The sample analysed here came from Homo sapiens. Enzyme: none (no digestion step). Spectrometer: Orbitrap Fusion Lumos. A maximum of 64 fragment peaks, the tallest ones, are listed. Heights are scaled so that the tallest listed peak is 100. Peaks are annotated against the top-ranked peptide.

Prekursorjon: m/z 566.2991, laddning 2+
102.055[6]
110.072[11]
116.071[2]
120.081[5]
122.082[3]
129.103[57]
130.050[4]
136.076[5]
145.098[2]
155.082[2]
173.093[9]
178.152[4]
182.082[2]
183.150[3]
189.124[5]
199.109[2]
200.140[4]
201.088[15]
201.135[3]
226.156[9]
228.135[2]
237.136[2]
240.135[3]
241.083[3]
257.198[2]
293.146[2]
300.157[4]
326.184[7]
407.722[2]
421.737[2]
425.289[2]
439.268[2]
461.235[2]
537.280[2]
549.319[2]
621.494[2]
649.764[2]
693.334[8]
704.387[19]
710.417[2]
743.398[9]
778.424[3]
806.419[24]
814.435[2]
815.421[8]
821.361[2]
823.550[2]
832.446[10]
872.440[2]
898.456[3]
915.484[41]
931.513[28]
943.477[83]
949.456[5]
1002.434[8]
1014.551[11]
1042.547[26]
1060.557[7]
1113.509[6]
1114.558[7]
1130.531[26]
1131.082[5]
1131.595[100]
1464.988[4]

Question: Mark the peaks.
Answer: 189.124 y2 +VA | 326.184 y3 +H | 439.268 y4 +L | 704.387 y6 +HQ | 832.446 y7 +Q | 931.513 y8 +V | 1060.557 y9 +E | 201.088 b2 +AE | 300.157 b3 +V | 693.334 b6 +QHQ | 806.419 b7 +L | 943.477 b8 +H | 1042.547 b9 +V | 815.421 y7-NH3 | 173.093 a2 | 778.424 a7 | 915.484 a8 | 1014.551 a9 | 1131.595 prec | 200.140 internal-VQ-CO | 228.135 internal-VQ | 237.136 internal-HV | 102.055 imm(E) | 110.072 imm(H)

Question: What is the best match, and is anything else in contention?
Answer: AEVQHQLHVA, 0.99

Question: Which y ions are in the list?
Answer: y2, y3, y4, y6, y7, y8 and y9.

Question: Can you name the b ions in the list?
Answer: b2, b3, b6, b7, b8 and b9.